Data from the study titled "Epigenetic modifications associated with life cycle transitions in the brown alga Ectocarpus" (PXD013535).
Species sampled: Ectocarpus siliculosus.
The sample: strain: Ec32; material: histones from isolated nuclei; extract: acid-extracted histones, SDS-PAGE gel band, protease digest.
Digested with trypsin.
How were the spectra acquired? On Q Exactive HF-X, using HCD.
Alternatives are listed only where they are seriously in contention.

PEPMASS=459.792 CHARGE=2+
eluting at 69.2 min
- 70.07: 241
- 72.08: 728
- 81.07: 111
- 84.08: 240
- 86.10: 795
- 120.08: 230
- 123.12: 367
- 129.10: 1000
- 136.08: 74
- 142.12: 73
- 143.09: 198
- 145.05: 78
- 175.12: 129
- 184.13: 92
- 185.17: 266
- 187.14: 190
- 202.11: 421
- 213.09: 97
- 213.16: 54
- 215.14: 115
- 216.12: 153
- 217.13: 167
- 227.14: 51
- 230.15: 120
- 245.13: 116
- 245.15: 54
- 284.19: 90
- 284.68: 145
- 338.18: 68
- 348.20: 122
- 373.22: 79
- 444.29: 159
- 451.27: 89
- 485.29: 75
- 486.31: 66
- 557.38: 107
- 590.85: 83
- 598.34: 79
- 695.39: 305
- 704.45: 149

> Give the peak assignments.
m/z 175.12: y1
m/z 444.29: y4
m/z 557.38: y5
m/z 704.45: y6
m/z 215.14: b2
m/z 187.14: a2
m/z 72.08: imm(V)
m/z 86.10: imm(L/I)
m/z 120.08: imm(F)

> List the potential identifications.
1) ITFLGVIR	almost certain

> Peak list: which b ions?
b2.

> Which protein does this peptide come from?
Soluble NSF Attachment Protein (SNAP) Receptor (SNARE), Vesicle-associated membrane protein (SNR6, D8LQ56), residues 5 to 12.

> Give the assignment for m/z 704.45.
It is y6 at m/z 704.45: the last 6 residues (FLGVIR), charge 1+.